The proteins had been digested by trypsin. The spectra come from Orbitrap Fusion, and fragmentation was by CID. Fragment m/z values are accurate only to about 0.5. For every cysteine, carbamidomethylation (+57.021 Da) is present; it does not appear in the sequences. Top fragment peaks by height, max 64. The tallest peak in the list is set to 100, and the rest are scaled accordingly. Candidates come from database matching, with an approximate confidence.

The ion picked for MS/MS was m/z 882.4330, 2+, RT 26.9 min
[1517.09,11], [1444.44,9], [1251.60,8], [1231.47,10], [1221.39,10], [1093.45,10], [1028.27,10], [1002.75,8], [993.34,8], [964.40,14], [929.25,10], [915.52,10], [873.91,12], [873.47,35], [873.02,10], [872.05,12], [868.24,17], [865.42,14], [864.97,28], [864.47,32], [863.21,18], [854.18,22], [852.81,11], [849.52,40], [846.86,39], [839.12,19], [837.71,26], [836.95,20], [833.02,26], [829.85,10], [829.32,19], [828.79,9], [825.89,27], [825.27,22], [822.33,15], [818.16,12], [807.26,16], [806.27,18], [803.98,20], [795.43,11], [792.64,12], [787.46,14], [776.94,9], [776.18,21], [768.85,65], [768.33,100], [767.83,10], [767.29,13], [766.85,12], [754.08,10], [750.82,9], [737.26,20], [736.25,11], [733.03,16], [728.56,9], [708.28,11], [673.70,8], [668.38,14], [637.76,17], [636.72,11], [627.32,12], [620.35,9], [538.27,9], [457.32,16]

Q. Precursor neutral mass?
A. Result 1762.851 Da; calc: (m/z − 1.00728) × 2.

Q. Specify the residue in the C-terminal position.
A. R, arginine.

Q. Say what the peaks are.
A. y11++ = 668.38 | y12++ = 733.03 | y6 = 736.25 | y14++ = 833.02 | y7 = 849.52 | parent-H2O++ = 873.47 | b8 = 915.52 | y8 = 964.40 | y9 = 1093.45

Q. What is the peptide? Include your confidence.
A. VLSENKEDLSDCAKR (99%)

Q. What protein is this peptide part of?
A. Probable prolyl 4-hydroxylase 4 (P4H4, Q8LAN3), residues 183 to 197; it is shared, with other genes numbering 1.